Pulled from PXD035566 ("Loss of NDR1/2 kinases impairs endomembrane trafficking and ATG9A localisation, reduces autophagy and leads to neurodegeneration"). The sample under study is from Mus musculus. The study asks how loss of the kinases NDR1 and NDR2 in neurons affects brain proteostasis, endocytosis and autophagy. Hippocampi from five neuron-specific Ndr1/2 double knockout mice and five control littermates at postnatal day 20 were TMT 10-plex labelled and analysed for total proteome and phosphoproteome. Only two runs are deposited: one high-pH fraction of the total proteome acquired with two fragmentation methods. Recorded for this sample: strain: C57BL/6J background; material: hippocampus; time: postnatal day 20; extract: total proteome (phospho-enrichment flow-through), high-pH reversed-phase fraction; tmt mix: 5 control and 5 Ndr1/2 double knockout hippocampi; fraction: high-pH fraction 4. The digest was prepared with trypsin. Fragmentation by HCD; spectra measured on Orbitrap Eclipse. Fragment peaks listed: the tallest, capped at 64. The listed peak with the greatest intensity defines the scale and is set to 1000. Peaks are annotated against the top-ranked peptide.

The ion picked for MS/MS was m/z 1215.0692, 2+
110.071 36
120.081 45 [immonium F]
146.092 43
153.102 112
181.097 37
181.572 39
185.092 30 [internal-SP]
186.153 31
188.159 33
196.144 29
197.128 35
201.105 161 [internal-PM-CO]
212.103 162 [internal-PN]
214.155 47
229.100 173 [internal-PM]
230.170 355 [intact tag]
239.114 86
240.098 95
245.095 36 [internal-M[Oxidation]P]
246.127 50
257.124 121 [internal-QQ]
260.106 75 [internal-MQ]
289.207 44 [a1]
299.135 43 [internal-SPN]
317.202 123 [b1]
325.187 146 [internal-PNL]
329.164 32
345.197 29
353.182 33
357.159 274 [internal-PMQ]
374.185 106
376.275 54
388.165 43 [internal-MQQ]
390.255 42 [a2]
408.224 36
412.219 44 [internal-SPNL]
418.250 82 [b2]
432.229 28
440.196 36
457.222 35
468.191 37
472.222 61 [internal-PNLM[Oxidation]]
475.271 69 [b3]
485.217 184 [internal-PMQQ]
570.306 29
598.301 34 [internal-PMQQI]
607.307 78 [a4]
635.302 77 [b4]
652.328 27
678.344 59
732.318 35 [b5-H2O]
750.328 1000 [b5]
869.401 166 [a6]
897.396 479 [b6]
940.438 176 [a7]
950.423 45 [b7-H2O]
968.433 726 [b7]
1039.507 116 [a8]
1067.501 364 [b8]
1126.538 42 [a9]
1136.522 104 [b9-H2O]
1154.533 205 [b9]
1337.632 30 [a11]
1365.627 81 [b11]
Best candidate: [TMT6plex]-STGC[Carbamidomethyl]DFAVSPNLM[Oxidation]PMQQIST, leaning / [TMT6plex]-STGC[Carbamidomethyl]DFAVSPNLMPM[Oxidation]QQIST, doubtful
Too few site-determining ions to place the modification firmly.
Protein: Succinyl-CoA:3-ketoacid coenzyme A transferase 1, mitochondrial (Oxct1, Q9D0K2); Position in protein: 501-520; Neutral mass: 2428.124 Da